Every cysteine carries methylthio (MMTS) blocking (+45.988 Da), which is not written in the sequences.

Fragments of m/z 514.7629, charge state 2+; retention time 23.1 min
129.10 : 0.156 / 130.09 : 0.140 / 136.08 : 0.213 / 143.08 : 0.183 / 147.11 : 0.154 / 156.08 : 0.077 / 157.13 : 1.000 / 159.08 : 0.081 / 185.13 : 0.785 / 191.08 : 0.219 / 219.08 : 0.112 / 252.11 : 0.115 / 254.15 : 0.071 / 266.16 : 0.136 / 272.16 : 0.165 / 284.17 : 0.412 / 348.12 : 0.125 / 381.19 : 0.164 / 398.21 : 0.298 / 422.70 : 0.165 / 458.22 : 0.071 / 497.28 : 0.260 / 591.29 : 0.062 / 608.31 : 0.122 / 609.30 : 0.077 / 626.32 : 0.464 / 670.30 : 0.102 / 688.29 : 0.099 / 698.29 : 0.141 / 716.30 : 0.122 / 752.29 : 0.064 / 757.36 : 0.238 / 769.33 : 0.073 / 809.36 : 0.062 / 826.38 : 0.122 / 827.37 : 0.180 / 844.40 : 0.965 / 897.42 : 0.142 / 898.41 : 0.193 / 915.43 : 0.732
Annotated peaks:
157.13 → a(2)
844.40 → y(7)
185.13 → b(2)
915.43 → y(8)
626.32 → y(5)
284.17 → y(2)
398.21 → y(3)
497.28 → y(4)
757.36 → y(6)
191.08 → int. SM-CO
898.41 → y(8)-NH3
827.37 → y(7)-NH3
272.16 → b(3)
422.70 → y(7)++
381.19 → y(3)-NH3
129.10 → y(1)-H2O
147.11 → y(1)
897.42 → y(8)-H2O
130.09 → y(1)-NH3
266.16 → y(2)-H2O
348.12 → int. SME
826.38 → y(7)-H2O
608.31 → y(5)-H2O
252.11 → int. NH
219.08 → int. SM
159.08 → int. AS
609.30 → y(5)-NH3
254.15 → b(3)-H2O
458.22 → y(8)++
ID: IASMEVNHK (confidence 99%)
Molecular formula: C43H73N13O14S | Theoretical neutral mass: 1027.5121 Da | Error: -0.8 ppm | Intensity explained: 87% | Backbone bonds with an ion: 8 of 8 | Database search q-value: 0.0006 | Residues whose order the peaks leave open: none

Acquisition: The biological material was derived from Marchantia polymorpha. Proteolysis: trypsin. These are HCD spectra acquired on Orbitrap Exploris 480.